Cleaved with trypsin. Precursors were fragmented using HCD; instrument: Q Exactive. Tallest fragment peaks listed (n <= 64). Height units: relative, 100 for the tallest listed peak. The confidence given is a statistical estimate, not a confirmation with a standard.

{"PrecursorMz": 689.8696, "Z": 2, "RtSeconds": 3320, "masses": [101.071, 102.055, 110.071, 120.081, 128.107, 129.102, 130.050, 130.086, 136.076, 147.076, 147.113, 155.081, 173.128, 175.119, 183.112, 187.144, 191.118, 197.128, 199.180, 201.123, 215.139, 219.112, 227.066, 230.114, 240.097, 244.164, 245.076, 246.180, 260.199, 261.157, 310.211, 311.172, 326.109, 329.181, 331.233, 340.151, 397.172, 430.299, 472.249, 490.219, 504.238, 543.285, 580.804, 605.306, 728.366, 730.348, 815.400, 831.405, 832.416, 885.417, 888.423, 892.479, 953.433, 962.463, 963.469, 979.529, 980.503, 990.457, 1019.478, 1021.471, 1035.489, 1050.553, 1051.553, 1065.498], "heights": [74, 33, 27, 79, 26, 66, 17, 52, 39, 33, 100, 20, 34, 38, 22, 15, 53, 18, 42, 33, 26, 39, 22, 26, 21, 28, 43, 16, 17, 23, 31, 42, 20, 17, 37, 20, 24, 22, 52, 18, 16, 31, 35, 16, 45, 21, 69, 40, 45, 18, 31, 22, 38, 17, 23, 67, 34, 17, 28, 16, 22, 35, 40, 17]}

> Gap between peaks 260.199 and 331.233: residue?
Observed difference: 71.034. Matching residue: alanine (A). Residue mass: 71.037.

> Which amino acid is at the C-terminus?
That is lysine (K).

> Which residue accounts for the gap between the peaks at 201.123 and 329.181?
The two peaks differ by 128.058; this matches glutamine (Q), residue mass 128.059.

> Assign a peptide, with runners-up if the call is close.
VTQASSNNFVAIK
Est. probability: 0.99

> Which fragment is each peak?
| m/z | ion |
|---|---|
| 147.113 | y1 |
| 260.199 | y2 |
| 331.233 | y3 |
| 430.299 | y4 |
| 892.479 | y8 |
| 979.529 | y9 |
| 1050.553 | y10 |
| 201.123 | b2 |
| 329.181 | b3 |
| 129.102 | y1-H2O |
| 130.086 | y1-NH3 |
| 580.804 | y11-H2O++ |
| 183.112 | b2-H2O |
| 311.172 | b3-H2O |
| 173.128 | a2 |
| 101.071 | immonium Q |
| 120.081 | immonium F |
| 1051.553 | y10 isotope |
Further peaks fit a co-eluting peptide: EDLGFSGQAPAER (2+, m/z 688.83): y1 175.119, b2 245.076, y4 472.249, y5 543.285, y7 728.366, y8 815.400, y9 962.463